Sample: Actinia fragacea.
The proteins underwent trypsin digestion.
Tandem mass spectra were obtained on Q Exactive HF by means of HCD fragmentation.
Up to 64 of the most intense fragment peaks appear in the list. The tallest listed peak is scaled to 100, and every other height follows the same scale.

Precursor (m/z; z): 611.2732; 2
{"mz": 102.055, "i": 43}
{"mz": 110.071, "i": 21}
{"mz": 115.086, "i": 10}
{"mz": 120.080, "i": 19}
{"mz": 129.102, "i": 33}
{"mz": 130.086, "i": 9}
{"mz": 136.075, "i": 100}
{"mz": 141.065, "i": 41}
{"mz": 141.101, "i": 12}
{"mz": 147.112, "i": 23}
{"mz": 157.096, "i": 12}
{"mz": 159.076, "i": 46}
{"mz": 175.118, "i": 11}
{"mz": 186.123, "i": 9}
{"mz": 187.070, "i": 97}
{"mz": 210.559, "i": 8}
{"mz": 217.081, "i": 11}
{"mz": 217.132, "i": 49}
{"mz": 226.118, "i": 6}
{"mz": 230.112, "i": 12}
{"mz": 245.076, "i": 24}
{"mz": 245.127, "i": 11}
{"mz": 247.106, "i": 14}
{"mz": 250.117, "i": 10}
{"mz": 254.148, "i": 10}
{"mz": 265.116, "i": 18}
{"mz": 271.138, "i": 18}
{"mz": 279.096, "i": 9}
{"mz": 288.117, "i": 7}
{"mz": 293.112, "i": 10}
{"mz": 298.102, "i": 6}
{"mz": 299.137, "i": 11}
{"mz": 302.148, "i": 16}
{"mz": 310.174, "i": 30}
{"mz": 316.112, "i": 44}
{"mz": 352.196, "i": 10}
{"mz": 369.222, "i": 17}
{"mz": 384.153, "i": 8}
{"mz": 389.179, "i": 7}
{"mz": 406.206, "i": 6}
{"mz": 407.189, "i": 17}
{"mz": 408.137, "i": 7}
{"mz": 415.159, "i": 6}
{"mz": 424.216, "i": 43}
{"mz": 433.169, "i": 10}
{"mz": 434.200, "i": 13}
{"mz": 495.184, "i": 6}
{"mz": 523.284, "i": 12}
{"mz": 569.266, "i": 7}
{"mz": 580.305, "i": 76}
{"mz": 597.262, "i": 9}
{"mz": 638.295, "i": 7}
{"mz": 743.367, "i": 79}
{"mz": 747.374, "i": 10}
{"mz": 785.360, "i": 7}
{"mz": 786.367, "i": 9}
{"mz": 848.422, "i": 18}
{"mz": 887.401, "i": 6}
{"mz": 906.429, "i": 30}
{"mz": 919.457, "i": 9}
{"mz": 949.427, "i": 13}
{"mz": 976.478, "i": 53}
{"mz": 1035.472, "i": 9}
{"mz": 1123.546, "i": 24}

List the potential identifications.
ADEYYGVNYK - 0.99

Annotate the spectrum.
immonium E = 102.055, y1-H2O = 129.102, y1-NH3 = 130.086, immonium Y = 136.075, y1 = 147.112, GV internal = 157.096, a2 = 159.076, b2 = 187.070, DE-CO internal = 217.081, DE internal = 245.076, EY-CO internal = 265.116, GVN internal = 271.138, a3 = 288.117, EY internal = 293.112, b3-H2O = 298.102, y2 = 310.174, b3 = 316.112, YYG internal = 384.153, y3-H2O = 406.206, y3-NH3 = 407.189, DEY internal = 408.137, y3 = 424.216, YGVN internal = 434.200, y4 = 523.284, y5 = 580.305, y6 = 743.367, y7 = 906.429, y8 = 1035.472

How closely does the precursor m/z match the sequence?
The deviation from the calculated m/z of 611.2748 is -2.6 ppm.

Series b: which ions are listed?
b2 and b3.

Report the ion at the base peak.
That peak, m/z 136.075, is immonium Y: the immonium ion of tyrosine.

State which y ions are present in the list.
y1, y2, y3, y4, y5, y6, y7 and y8.